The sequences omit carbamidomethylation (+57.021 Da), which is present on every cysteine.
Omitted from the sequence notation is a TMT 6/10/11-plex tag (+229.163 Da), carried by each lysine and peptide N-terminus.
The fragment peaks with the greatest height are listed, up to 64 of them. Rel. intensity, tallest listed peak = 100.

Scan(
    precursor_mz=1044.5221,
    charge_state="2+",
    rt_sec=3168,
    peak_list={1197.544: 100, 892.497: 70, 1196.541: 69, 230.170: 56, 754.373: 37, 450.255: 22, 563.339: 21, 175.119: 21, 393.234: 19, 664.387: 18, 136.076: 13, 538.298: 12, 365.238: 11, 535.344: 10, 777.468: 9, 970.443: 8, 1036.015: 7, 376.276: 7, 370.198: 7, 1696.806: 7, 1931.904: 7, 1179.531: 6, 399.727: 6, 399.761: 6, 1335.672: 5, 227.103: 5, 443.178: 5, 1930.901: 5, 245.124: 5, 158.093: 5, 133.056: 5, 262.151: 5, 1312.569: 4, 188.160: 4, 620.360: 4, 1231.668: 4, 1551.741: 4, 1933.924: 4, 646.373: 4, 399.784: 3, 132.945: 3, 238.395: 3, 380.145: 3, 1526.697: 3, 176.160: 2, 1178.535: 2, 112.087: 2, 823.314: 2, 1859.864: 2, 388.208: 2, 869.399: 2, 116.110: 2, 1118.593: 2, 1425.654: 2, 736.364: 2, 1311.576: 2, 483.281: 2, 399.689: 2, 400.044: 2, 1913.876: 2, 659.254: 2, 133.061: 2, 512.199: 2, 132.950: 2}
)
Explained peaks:
y10 iso1 1197.544
b6 892.497
y10 1196.541
intact tag 230.170
y6 754.373
b2 450.255
b3 563.339
y1 175.119
b1 393.234
b4 664.387
immonium Y 136.076
y4 538.298
a1 365.238
a3 535.344
b5 777.468
y8 970.443
parent-NH3^2 1036.015
int PE 227.103
int DPET 443.178
y2-NH3 245.124
y1-NH3 158.093
y2 262.151
b4-H2O 646.373
int SEY 380.145
y10-H2O 1178.535
immonium R-NH3 112.087
y7 869.399
b8 1118.593
y6-H2O 736.364
y11 1311.576
int PETDSE 659.254
First choice: YGLTLDPETDSEYLSR
Posterior probability: 0.99
Other candidates: none
PTMs: only the fixed ones; Chemical formula: C89[13C]4H143N20[15N]O33; Calculated monoisotopic mass: 2087.0262 Da; Error: +1.7 ppm; Explained intensity: 82%; Bonds covered: 12 of 15; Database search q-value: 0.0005; Protein: Supervillin (Svil, A0A8I6GFU3); Protein positions: 201-216; Protein's organism: Rattus norvegicus; Observed mass: 2087.030 Da; Residues whose order the peaks leave open: P7-E8, S11-E12, Y13-L14

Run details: Derived from Rattus norvegicus. Heated tissue or blood lysates processed with modified SP3, trypsin digestion, TMT10 labelling; shotgun LC-MS/MS on Q Exactive and Orbitrap Fusion Lumos. Protease: trypsin. The method of fragmentation was HCD.